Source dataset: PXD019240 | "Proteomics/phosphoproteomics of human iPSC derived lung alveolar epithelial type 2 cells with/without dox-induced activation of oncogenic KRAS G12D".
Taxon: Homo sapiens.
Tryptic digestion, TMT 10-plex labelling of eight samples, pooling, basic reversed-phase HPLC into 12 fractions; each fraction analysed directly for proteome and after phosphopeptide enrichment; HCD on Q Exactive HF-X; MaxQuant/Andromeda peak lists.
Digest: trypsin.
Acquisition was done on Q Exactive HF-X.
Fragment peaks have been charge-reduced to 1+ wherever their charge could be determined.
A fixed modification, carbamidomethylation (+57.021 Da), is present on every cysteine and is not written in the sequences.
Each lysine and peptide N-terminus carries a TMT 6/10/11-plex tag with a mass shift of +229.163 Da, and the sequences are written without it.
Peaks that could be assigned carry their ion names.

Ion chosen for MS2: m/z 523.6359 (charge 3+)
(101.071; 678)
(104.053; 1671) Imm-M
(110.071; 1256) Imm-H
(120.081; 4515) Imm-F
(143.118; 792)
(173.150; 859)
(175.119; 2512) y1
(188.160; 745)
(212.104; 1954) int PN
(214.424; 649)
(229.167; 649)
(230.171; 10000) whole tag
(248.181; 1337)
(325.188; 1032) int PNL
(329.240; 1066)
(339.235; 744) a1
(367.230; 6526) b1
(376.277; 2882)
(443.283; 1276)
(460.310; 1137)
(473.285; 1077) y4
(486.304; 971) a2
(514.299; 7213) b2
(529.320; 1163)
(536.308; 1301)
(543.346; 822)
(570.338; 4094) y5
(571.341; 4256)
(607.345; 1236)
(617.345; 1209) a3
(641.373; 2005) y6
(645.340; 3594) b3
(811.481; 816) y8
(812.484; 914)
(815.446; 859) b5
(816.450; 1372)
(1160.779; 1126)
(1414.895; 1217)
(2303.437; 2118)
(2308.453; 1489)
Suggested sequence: HFMLGIAPNLAR
Chance of being right: 99%
Mods: only the fixed ones
Backbone bonds with an ion: 9 of 11
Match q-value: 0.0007
From protein: D-glucuronyl C5-epimerase (GLCE, O94923)
Residues: 564-575
Precursor neutral mass: 1567.886 Da
Order not shown by the fragments: N9-A11